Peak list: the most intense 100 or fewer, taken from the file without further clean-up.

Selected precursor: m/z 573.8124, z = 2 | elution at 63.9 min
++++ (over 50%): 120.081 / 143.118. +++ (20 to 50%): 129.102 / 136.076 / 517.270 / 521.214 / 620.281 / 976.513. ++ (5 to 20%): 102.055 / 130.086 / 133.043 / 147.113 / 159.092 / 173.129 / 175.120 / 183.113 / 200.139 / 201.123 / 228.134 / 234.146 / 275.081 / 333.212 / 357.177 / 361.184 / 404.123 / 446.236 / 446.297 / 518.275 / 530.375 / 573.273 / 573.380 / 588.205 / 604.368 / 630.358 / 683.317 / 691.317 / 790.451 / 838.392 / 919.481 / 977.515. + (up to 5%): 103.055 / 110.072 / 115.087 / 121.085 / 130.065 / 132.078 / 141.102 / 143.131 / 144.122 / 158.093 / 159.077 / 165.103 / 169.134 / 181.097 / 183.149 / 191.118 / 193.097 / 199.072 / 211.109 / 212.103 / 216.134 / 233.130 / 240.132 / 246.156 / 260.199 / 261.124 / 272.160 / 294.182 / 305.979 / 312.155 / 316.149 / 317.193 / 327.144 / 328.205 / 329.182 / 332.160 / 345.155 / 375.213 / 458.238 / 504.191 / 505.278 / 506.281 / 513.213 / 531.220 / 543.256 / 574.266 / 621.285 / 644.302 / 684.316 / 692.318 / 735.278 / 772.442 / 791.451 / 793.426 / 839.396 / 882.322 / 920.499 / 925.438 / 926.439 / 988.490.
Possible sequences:
1. [Carbamidomethyl]-LGEWSAIVSK (0.85)
2. none of these (0.15)
Modified residues: carbamidomethylation on the N-terminus; Formula: C52H83N13O16; Calculated mass: 1145.6081 Da; Mass error: +1.9 ppm; Backbone bonds with an ion: 8 of 9; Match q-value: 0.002; Protein match: Ribosomal protein L11 methyltransferase (prmA, Q182D8); Protein positions: 303-312; Protein's organism: Clostridioides difficile; Measured neutral mass: 1145.610 Da
Explained peaks: 147.11 is y1 +K | 234.15 is y2 +S | 333.21 is y3 +V | 446.30 is y4 +I | 604.37 is y6 +SA | 790.45 is y7 +W | 919.48 is y8 +E | 976.51 is y9 +G | 228.13 is b2 +[Carbamidomethyl]-LG | 357.18 is b3 +E | 543.26 is b4 +W | 129.10 is y1-H2O | 130.09 is y1-NH3 | 216.13 is y2-H2O | 772.44 is y7-H2O | 683.32 is b6-H2O | 143.12 is a1 | 200.14 is a2 | 329.18 is a3 | 272.16 is internal SAI | 327.14 is internal WSA-H2O | 345.16 is internal WSA | 458.24 is internal WSAI | 102.06 is Imm-E | 159.09 is Imm-W | 144.12 is a1 M+1 | 684.32 is b6-H2O M+1 | 791.45 is y7 M+1 | 977.52 is y9 M+1

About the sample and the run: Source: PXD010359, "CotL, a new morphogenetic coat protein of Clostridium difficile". Taxon: Clostridioides difficile 630. The protease used was trypsin. How were the spectra acquired? On Q Exactive HF, using HCD.